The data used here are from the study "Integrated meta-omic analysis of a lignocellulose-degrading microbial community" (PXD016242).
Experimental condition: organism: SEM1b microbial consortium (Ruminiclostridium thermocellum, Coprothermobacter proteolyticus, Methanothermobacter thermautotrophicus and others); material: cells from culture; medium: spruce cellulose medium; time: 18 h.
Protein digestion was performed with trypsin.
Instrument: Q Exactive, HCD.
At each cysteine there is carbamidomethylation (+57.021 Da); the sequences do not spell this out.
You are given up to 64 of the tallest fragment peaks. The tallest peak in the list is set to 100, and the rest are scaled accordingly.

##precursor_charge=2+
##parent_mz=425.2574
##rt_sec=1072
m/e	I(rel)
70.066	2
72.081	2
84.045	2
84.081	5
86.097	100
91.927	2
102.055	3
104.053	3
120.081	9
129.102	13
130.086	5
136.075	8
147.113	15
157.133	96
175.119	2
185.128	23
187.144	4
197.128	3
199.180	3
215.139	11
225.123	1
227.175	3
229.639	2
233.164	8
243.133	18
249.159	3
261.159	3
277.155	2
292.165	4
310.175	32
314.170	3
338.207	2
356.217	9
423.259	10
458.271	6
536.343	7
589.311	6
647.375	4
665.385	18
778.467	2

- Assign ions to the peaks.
  84.045 → E-18 immonium
84.081 → K-17 immonium
86.097 → L/I immonium
102.055 → E immonium
129.102 → y1-18
130.086 → y1-17
136.075 → Y immonium
147.113 → y1
157.133 → a2
185.128 → b2
199.180 → internal II-28
215.139 → internal LE-28
225.123 → internal LE-18
227.175 → internal II
243.133 → internal LE
249.159 → internal IY-28
277.155 → internal IY
292.165 → y2-18
310.175 → y2
314.170 → b3
338.207 → internal LEI-18
356.217 → internal LEI
423.259 → y3
536.343 → y4
647.375 → y5-18
665.385 → y5
778.467 → y6

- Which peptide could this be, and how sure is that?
  ALEIIYK
Reliability: confident, 99%
Runners-up: -

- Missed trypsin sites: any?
  Zero missed sites.

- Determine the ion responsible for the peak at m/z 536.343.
  m/z 536.343 is y4: the last 4 residues (IIYK), charge 1+.